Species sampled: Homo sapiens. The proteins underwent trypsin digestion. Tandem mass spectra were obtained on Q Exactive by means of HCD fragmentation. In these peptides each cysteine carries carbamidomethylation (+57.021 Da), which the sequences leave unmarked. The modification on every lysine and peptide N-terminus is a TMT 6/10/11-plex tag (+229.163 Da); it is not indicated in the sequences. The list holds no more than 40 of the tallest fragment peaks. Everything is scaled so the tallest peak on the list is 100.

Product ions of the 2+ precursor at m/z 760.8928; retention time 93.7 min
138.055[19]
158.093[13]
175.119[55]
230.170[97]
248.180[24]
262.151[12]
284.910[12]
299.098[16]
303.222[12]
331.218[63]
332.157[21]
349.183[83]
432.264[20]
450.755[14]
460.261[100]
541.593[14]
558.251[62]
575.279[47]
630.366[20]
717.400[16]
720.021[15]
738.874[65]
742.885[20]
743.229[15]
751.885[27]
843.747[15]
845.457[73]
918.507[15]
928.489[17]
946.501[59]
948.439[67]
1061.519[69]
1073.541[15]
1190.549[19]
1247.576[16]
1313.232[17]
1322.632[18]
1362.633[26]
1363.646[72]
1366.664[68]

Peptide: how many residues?
A total of 12 residues.

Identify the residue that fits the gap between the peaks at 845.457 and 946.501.
The separation is 101.044, consistent with threonine (T) at residue mass 101.048.

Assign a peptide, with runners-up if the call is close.
TELGSQTPESSR
Match probability: 99%

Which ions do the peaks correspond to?
| m/z | ion |
|---|---|
| 158.093 | y1-NH3 |
| 175.119 | y1 |
| 230.170 | intact tag |
| 262.151 | y2 |
| 303.222 | a1 |
| 331.218 | b1 |
| 332.157 | y3-NH3 |
| 349.183 | y3 |
| 432.264 | a2 |
| 460.261 | b2 |
| 558.251 | y5-NH3 |
| 575.279 | y5 |
| 630.366 | b4 |
| 717.400 | b5 |
| 751.885 | precursor-H2O++ |
| 845.457 | b6 |
| 918.507 | a7 |
| 928.489 | b7-H2O |
| 946.501 | b7 |
| 948.439 | y9 |
| 1061.519 | y10 |